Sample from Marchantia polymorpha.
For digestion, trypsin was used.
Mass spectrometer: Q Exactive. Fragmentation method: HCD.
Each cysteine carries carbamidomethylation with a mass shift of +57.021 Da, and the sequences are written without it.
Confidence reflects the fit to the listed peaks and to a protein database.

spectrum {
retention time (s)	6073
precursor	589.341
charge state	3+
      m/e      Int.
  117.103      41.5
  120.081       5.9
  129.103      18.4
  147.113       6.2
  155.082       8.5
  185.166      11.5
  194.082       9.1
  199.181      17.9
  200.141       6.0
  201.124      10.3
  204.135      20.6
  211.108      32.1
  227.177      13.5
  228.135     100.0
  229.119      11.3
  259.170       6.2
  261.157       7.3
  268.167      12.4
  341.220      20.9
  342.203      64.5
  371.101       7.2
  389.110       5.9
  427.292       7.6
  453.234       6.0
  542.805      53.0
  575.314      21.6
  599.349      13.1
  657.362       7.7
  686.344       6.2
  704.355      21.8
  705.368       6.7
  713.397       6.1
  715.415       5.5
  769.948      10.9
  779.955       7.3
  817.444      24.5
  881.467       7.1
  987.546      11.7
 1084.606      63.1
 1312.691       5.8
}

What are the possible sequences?
VQLLDLPGIIEGAKDGK
Estimated probability: 0.99

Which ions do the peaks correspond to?
y1 +K at 147.113; y2 +G at 204.135; y6 at 575.314; y7 +E at 704.355; y8 +I at 817.444; y10 +GI at 987.546; y11 +P at 1084.606; y11++ at 542.805; y12++ +L at 599.349; y13 +D at 1312.691; y14++ +L at 713.397; y15++ +L at 769.948; b2 +VQ at 228.135; b3 +L at 341.220; y1-H2O at 129.103; y7-H2O at 686.344; b2-NH3 at 211.108; b14-H2O++ at 715.415; a2 at 200.141; internal PG at 155.082; internal LL-CO at 199.181; internal LD-CO at 201.124; internal LL at 227.177; internal LD at 229.119; internal LPG at 268.167; internal LLD at 342.203

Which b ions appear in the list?
b2 and b3.